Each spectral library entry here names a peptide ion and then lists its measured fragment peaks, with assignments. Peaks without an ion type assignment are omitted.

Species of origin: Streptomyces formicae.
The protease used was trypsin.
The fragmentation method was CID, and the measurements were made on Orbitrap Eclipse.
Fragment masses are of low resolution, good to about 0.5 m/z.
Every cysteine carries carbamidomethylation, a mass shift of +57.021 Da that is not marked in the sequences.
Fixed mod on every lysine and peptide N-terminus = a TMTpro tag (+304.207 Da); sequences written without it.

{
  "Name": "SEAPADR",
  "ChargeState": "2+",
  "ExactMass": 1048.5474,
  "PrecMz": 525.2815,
  "peakList": [[175.08, 0.324, "y(1)"], [273.16, 0.042, "y(2)-NH3"], [290.15, 0.130, "y(2)"], [392.26, 0.120, "b(1)"], [441.19, 0.101, "y(4)-NH3"], [458.26, 0.080, "y(4)"], [493.24, 0.136, "a(2)"], [511.24, 0.047, "y(5)-H2O"], [516.28, 0.545, "prec-H2O²⁺"], [521.27, 0.075, "b(2)"], [529.25, 0.166, "y(5)"], [592.36, 0.285, "b(3)"], [658.42, 0.049, "y(6)"], [760.45, 0.107, "b(5)"], [875.49, 1.000, "b(6)"], [876.30, 0.033, "b(6) M+1"]]
}
Match probability: 99%